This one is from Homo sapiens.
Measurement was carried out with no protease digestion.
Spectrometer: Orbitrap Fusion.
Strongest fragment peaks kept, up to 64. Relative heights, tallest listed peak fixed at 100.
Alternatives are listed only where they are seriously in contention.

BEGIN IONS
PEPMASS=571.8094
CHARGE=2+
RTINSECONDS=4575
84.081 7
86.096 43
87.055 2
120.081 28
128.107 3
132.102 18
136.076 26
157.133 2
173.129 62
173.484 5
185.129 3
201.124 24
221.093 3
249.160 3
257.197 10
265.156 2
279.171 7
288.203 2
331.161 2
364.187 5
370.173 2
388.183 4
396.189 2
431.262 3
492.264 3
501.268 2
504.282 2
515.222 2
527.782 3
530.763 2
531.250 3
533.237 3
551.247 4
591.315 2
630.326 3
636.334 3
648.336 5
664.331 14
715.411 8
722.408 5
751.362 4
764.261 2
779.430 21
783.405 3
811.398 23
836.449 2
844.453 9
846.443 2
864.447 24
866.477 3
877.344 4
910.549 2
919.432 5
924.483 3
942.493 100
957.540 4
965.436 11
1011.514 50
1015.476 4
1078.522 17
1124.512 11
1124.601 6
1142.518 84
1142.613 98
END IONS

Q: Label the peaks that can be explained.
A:
imm K-NH3: 84.081
imm L/I: 86.096
imm F: 120.081
y1: 132.102
imm Y: 136.076
a2: 173.129
b2: 201.124
int(YG): 221.093
y2: 279.171
int(SKD): 331.161
b3: 364.187
int(GSKD): 388.183
int(KDLF): 504.282
b6: 636.334
y6: 722.408
b7: 751.362
y7: 779.430
a8: 836.449
b8-H2O: 846.443
b8: 864.447
y8-H2O: 924.483
y8: 942.493
b9: 1011.514
prec: 1142.613

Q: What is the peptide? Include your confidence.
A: SIYGSKDLFI - 99%

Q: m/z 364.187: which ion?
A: At m/z 364.187 the ion is b3, which denotes the first 3 residues (SIY), charge 1+.

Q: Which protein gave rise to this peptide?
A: Anaphase-promoting complex subunit 2 (ANAPC2, Q9UJX6), residues 507 to 516.